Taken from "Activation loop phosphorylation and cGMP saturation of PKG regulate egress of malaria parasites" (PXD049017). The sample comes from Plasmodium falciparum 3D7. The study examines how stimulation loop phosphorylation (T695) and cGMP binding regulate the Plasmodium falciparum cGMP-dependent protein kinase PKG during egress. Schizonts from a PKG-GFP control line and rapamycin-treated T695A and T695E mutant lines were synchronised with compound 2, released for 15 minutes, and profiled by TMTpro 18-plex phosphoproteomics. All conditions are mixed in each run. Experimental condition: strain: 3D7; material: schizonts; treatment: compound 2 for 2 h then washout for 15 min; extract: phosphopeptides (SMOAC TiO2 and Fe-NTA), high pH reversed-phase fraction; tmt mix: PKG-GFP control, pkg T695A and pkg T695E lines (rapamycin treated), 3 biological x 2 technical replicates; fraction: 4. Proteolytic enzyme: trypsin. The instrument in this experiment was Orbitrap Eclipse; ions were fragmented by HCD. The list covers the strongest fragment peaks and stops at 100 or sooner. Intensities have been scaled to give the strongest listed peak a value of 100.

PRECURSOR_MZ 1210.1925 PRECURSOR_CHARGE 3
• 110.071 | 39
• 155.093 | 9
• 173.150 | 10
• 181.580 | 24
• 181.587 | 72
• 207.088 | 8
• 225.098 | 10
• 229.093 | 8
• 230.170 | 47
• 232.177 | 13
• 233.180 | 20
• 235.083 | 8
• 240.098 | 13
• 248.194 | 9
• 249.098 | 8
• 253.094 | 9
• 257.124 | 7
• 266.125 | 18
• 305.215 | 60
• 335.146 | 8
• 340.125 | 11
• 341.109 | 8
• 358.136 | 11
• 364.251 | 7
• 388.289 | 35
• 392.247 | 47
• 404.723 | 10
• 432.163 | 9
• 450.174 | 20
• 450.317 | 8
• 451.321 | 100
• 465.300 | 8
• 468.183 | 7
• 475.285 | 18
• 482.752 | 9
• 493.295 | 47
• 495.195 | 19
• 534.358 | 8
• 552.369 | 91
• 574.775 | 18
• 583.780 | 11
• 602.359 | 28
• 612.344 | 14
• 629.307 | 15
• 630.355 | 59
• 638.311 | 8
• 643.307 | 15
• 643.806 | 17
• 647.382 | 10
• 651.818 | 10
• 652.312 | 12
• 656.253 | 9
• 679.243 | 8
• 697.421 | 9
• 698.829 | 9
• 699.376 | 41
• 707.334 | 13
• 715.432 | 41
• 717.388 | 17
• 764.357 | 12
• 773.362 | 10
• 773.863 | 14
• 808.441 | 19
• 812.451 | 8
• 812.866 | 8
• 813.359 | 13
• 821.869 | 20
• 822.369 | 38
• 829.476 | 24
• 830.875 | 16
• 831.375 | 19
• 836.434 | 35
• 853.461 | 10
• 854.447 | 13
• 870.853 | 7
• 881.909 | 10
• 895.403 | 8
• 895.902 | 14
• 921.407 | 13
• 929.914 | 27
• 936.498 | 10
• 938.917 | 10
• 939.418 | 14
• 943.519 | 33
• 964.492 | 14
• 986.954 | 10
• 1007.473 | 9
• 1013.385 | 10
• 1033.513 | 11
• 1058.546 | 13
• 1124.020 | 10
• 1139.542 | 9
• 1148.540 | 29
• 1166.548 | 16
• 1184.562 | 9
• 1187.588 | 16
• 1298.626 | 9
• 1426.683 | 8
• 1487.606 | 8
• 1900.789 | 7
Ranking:
* [TMTpro]-STHSHQS[Phospho]DHQNDFS[Phospho]LQQEDNNYTK[TMTpro] | very likely, 90%
* [TMTpro]-STHS[Phospho]HQSDHQNDFS[Phospho]LQQEDNNYTK[TMTpro] | long shot, 5%
The site of the modification is ambiguous.
PTMs: a TMTpro tag on the N-terminus, phosphorylation on S7, phosphorylation on S14 and a TMTpro tag on K24
Calculated monoisotopic mass: 3627.5550 Da
Mass error: +0.2 ppm
Explained intensity: 55%
Protein's organism: Plasmodium falciparum
Observed mass: 3627.556 Da
Stretches of unproven order: Q6-Q17
Peak assignments, taking the likeliest candidate:
  451.321 y1 +K[TMTpro]
  552.369 y2 +T
  715.432 y3 +Y
  829.476 y4 +N
  943.519 y5 +N
  1058.546 y6 +D
  1187.588 y7 +E
  392.247 b1 +[TMTpro]-S
  493.295 b2 +T
  630.355 b3 +H
  717.388 b4 +S
  854.447 b5 +H
  534.358 y2-H2O
  697.421 y3-H2O
  812.451 y4-NH3
  1298.626 y8-NH3
  1426.683 y9-NH3
  475.285 b2-H2O
  612.344 b3-H2O
  699.376 b4-H2O
  836.434 b5-H2O
  964.492 b6-H2O
  482.752 b6-H2O(2+)
  1166.548 b8-H3PO4
  583.780 b8-H3PO4(2+)
  652.312 b9-H3PO4(2+)
  773.362 b11-H3PO4(2+)
  830.875 b12-H3PO4(2+)
  870.853 b12-H2O(2+)
  364.251 a1
  465.300 a2
  602.359 a3
  207.088 int. HS-H2O
  225.098 int. HS
  229.093 int. NN
  253.094 int. DH
  257.124 int. QQ
  266.125 int. HQ
  358.136 int. QND
  495.195 int. DHQN
  110.071 immonium H
  305.215 whole tag
  773.863 b11-H3PO4(2+) M+1
  831.375 b12-H3PO4(2+) M+1